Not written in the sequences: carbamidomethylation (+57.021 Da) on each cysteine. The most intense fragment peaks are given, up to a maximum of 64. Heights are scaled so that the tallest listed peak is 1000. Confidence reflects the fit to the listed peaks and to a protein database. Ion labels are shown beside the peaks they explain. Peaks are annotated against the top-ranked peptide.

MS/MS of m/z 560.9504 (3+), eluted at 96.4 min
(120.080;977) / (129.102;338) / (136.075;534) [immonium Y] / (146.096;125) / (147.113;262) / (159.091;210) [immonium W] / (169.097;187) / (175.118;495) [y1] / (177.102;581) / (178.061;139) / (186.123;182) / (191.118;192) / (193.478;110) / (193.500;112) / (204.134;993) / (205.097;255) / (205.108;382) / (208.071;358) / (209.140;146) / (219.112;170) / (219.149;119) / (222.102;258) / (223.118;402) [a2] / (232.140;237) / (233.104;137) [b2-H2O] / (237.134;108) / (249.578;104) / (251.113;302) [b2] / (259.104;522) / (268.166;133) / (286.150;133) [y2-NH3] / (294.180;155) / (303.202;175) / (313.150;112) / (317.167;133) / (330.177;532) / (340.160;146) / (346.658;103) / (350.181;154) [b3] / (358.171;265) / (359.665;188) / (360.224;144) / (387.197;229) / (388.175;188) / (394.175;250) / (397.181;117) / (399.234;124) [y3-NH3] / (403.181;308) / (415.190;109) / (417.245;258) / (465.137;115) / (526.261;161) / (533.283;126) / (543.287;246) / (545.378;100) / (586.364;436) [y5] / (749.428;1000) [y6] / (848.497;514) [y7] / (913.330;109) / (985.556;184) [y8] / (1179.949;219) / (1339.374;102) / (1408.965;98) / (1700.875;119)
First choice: (+26.02)-SHVCWHVYGLLQR, 85%
Mods: an acetaldehyde adduct on the N-terminus
Theoretical neutral mass: 1679.8355 Da
Share of listed intensity explained: 28%
Bonds covered: 7 of 12
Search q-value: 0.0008
Measured neutral mass: 1679.829 Da
Order taken from the database: S1-H2, C4-W5, G9-Q12

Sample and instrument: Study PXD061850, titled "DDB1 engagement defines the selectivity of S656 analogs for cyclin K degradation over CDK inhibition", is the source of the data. The analysed material came from Homo sapiens. Conditions of this sample: strain: OCI-AML5; material: cells. Proteins were digested with trypsin. The instrument was Q Exactive HF, and the fragmentation method was HCD.